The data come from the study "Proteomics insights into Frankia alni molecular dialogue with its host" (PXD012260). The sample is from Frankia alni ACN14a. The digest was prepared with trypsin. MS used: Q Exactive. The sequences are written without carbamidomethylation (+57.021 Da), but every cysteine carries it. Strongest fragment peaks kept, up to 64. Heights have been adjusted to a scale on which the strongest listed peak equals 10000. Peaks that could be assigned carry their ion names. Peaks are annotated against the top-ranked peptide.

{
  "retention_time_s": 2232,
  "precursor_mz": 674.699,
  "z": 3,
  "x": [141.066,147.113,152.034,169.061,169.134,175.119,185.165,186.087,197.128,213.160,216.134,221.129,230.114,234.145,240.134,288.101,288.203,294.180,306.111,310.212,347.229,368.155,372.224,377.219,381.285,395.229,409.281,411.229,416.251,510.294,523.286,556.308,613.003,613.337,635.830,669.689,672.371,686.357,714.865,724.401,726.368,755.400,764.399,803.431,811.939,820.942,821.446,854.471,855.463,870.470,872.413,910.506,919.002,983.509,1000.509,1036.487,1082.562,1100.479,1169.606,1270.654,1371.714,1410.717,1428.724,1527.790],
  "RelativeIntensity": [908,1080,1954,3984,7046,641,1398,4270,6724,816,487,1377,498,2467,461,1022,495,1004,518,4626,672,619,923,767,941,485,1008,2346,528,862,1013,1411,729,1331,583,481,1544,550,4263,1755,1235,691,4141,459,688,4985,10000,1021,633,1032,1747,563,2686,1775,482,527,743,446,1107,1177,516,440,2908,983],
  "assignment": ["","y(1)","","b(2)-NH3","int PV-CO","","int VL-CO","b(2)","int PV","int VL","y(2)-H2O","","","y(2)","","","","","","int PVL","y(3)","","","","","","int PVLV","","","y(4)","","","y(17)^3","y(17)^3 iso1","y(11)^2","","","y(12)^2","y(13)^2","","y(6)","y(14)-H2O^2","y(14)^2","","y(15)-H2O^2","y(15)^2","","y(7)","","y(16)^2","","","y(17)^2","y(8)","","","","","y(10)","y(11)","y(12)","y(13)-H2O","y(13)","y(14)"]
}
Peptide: GQPVLVGTTSVEKSEYLSK (99%)
Modifications: none | Calculated monoisotopic mass: 2021.0681 Da | Share of listed intensity explained: 65% | Source protein: Protein translocase subunit SecA (secA, Q0RR55) | Protein positions: 429-447 | Order not fixed by the main ion series: G1-Q2, S10-V11, S14-E15